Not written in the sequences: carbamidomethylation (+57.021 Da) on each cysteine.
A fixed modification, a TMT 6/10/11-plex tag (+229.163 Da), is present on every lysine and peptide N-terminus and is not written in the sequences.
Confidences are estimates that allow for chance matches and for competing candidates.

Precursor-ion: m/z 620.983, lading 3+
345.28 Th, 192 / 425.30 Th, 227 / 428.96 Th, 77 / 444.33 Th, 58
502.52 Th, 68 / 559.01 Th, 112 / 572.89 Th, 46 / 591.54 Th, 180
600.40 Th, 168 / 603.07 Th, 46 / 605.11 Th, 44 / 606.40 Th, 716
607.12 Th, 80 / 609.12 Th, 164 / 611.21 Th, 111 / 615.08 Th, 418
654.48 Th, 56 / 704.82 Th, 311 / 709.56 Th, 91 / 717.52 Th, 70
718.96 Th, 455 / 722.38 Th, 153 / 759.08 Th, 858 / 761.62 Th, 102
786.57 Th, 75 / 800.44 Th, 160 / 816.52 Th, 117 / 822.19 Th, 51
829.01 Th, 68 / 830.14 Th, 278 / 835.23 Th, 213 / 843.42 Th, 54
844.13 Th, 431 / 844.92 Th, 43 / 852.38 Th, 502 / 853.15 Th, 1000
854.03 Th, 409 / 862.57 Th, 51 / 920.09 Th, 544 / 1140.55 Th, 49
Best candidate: DVFLGTFLYEYSR, carrying a sodium ion in place of a proton (+21.982 Da) at an undetermined site
Posterior probability: 90%
Could also be: n/a
Protein's organism: Mus musculus
Neutral mass: 1859.927 Da
What each peak is: 345.28 is b1; 425.30 is y3; 444.33 is b2; 591.54 is b3; 615.08 is parent-H2O^3+; 709.56 is y11^2+; 718.96 is b10^2+; 722.38 is y5-NH3; 759.08 is y12^2+; 761.62 is b5; 800.44 is b11^2+; 835.23 is b12-H2O^2+; 844.13 is b12^2+; 852.38 is y6; 862.57 is b6; 1140.55 is y9-NH3

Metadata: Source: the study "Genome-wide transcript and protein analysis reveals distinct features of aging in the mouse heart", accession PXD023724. Sample species: Mus musculus. The sample: strain: Diversity Outbred; material: heart; mixed in run: 10 mice of ages 6, 12 and 18 months, both sexes. The proteins had been digested by trypsin. Precursors were fragmented using CID; instrument: Orbitrap Fusion. Fragments were measured at unit resolution, so match them within 0.5 m/z.